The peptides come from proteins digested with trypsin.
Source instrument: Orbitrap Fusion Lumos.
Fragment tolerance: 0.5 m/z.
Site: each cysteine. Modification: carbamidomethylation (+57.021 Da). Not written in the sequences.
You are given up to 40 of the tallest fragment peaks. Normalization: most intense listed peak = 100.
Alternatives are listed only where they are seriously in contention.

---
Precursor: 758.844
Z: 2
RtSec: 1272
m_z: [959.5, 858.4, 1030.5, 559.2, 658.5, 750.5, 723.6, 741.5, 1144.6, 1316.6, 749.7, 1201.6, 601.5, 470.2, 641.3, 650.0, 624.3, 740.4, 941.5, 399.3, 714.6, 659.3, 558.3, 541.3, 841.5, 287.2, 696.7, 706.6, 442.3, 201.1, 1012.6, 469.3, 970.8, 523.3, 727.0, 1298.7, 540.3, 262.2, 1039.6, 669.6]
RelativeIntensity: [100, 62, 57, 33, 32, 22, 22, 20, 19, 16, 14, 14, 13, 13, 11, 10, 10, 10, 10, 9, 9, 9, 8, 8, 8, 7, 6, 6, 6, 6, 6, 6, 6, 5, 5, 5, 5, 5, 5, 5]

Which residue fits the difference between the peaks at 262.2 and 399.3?
A gap of 137.1 fits histidine (H), residue mass 137.1.

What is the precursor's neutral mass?
Applying (m/z − 1.00728) × 2 yields 1515.673 Da.

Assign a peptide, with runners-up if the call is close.
AEDGNATVTVCHSR [0.99]

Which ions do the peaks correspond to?
959.5	y8
858.4	y7
1030.5	y9
559.2	y4
658.5	y5
723.6	y13++
741.5	b8-NH3 or y6-H2O
1144.6	y10
1316.6	y12
749.7	p-H2O++
1201.6	y11
601.5	y11++
470.2	b5-NH3
641.3	b7-H2O or y5-NH3
650.0	y12-H2O++
740.4	b8-H2O
941.5	b10-NH3 or y8-H2O
399.3	y3
714.6	y13-H2O++
558.3	b6
201.1	b2
1012.6	y9-H2O
469.3	b5-H2O
1298.7	y12-H2O
540.3	b6-H2O
262.2	y2

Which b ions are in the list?
b2 and b6.

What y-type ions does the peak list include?
y2, y3, y4, y5, y7, y8, y9, y10, y11, y12 and y13.

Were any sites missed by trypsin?
No missed sites.

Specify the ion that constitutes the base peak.
m/z 959.5 is identified as y8, representing the last 8 residues (TVTVCHSR), charge 1+.